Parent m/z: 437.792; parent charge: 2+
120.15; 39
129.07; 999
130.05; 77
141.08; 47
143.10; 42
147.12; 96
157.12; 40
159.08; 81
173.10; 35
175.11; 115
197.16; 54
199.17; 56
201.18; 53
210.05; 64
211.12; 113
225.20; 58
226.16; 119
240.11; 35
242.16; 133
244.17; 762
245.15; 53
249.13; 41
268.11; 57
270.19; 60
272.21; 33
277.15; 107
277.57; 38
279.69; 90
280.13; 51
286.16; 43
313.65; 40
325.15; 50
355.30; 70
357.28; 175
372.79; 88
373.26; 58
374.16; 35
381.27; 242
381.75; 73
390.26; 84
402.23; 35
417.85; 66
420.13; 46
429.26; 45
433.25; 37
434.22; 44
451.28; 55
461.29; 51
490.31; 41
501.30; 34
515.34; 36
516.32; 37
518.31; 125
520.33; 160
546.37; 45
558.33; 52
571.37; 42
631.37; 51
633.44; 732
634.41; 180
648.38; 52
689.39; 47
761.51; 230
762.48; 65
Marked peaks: {"147.12": "y1 +K", "244.17": "y2 +P", "357.28": "y3 +L", "520.33": "y4 +Y", "633.44": "y5 +L", "761.51": "y6 +K", "381.27": "y6++", "242.16": "b2 +LK", "355.30": "b3 +L", "518.31": "b4 +Y", "631.37": "b5 +L", "129.07": "y1-H2O", "226.16": "y2-H2O", "225.20": "b2-NH3", "501.30": "b4-NH3", "490.31": "a4", "634.41": "y5 isotope", "762.48": "y6 isotope"}
Ranked matches:
- LKLYLPK (confidence 99%)
Modified residues: none
Molecular formula: C44H75N9O9
Calculated mass: 873.5688 Da
Bond coverage: 6 of 6
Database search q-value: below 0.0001
Source protein: Staphylococcal nuclease domain-containing protein 1 (SND1, Q7KZF4)
Precursor neutral mass: 873.569 Da
Order not shown by the fragments: none

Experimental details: The analysed material came from Homo sapiens. Proteins were proteolysed with trypsin. The measurements used Orbitrap Fusion Lumos as the mass spectrometer and HCD for fragmentation. MS2 resolution: low (0.5 m/z tolerance).